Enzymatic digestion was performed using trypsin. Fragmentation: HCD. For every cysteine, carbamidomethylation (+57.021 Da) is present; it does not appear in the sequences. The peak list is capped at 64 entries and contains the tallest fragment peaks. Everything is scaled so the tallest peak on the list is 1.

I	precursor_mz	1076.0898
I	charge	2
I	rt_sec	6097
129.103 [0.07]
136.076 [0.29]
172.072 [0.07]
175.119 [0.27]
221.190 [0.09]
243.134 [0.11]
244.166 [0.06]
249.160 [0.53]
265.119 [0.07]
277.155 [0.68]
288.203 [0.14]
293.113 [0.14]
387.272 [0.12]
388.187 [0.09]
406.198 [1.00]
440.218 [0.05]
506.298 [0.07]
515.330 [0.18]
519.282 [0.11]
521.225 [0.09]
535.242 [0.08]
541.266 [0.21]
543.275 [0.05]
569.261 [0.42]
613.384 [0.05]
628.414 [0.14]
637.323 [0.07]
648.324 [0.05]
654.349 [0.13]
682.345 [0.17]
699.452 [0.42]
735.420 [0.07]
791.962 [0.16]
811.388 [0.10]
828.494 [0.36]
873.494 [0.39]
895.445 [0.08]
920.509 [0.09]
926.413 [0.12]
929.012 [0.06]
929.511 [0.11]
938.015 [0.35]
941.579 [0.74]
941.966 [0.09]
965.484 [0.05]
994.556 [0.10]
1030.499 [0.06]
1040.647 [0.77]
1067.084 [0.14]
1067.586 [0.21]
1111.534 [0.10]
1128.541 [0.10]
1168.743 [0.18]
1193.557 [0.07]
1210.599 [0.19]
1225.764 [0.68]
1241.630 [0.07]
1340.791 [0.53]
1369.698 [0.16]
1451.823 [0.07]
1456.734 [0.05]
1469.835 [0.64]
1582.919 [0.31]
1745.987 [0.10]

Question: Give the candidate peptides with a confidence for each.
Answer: YLEYLEDGKVLEALQVLR
Confidence: 0.99

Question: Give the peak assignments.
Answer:
ion	m/z
Imm-Y	136.076
y1	175.119
LE internal	243.134
a2	249.160
EY-CO internal	265.119
b2	277.155
y2	288.203
EY internal	293.113
y3	387.272
b3-H2O	388.187
b3	406.198
y4	515.330
LEYL internal	519.282
YLED internal	521.225
EYLE internal	535.242
a4	541.266
b4	569.261
y11 2+	613.384
y5	628.414
a5	654.349
b5	682.345
y6	699.452
y13 2+	735.420
y14 2+	791.962
b6	811.388
y7	828.494
y15 2+	873.494
b7	926.413
y16-H2O 2+	929.012
y16-NH3 2+	929.511
y16 2+	938.015
y8	941.579
y17 2+	994.556
y9	1040.647
parent-H2O 2+	1067.084
parent-NH3 2+	1067.586
b9	1111.534
y10	1168.743
b10	1210.599
y11	1225.764
y12	1340.791
y13-H2O	1451.823
y13	1469.835
y14	1582.919
y15	1745.987

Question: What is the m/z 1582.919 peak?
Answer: At m/z 1582.919 the ion is y14, which denotes the last 14 residues (LEDGKVLEALQVLR), charge 1+.